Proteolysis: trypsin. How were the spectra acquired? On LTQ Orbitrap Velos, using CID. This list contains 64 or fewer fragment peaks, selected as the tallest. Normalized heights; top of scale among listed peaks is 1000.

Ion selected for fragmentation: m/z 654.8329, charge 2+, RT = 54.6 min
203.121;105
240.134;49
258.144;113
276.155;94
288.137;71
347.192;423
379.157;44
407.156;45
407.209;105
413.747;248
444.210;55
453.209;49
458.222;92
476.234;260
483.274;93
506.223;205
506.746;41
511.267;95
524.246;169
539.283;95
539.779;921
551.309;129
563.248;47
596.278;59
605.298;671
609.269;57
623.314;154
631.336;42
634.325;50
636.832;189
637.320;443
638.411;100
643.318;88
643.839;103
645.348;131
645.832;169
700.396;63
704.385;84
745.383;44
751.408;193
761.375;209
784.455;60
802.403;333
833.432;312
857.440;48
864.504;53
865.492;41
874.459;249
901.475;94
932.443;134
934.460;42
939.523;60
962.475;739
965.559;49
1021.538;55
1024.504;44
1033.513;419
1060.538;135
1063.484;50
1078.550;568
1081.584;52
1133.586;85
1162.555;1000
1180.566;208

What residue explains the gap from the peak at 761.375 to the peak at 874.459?
With a residue mass of 113.084, leucine or isoleucine (L/I) matches the gap of 113.084.

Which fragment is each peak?
y2 (276.155), y3 (347.192), y4 (476.234), y6 (761.375), y7 (874.459), y8 (1021.538), y8++ (511.267), y9 (1078.550), y9++ (539.779), y10++ (605.298), b3 (288.137), b6 (704.385), b7 (833.432), b8 (962.475), b9 (1033.513), b10 (1162.555), y2-H2O (258.144), y4-H2O (458.222), y7-NH3 (857.440), y9-H2O (1060.538), a2 (203.121), p-H2O++ (645.832)

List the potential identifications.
{"VMGFIREEAEK": "99%"}